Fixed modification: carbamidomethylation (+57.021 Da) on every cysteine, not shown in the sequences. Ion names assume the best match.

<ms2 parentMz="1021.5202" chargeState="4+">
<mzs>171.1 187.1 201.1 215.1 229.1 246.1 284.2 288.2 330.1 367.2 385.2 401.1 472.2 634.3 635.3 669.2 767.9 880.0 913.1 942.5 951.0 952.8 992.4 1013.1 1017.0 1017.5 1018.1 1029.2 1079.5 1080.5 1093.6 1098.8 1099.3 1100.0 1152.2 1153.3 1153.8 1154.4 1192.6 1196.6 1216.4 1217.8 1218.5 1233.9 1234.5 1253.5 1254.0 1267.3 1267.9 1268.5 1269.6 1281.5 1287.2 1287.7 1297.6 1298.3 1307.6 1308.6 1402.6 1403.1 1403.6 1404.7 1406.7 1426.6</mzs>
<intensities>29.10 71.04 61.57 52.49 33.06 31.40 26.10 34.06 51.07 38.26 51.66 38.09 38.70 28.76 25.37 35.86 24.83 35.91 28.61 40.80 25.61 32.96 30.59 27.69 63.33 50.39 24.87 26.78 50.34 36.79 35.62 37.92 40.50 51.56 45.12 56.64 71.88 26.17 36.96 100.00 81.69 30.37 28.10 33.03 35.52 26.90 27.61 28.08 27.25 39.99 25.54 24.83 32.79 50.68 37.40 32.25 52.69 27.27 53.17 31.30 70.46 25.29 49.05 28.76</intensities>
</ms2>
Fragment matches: none made
Rank 1: unidentified

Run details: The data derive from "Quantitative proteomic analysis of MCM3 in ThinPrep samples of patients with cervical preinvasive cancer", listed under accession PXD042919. Sample: Homo sapiens. Experimental condition: material: cervical cytology cells (ThinPrep liquid-based sample); method: Orbitrap Fusion Lumos, DDA. Proteolytic enzyme: trypsin. Fragment m/z values are accurate only to about 0.5.